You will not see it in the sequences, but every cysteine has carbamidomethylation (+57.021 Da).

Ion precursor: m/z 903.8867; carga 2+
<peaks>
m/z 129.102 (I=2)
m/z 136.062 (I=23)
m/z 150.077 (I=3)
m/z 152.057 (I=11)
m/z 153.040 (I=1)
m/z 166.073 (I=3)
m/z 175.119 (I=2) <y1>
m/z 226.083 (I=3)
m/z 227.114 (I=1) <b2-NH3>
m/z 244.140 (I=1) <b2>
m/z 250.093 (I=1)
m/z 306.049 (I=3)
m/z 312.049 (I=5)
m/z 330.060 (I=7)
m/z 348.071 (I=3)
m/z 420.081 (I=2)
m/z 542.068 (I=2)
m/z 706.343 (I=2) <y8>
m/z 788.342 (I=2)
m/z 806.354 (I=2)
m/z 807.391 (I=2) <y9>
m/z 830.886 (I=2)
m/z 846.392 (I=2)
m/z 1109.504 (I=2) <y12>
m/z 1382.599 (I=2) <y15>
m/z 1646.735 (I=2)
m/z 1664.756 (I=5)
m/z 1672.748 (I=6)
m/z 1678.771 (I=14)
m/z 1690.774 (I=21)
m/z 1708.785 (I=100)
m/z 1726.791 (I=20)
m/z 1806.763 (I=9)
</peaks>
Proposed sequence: SRT(ph)GSESSQTGASATSGR
Estimated probability: 0.65
Alternative assignments: SRTGS(ph)ESSQTGASATSGR (prob. 0.10); S(ph)RTGSESSQTGASATSGR (prob. 0.05)

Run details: Species of origin: Mus musculus. The sample was digested using trypsin. The instrument was Q Exactive HF.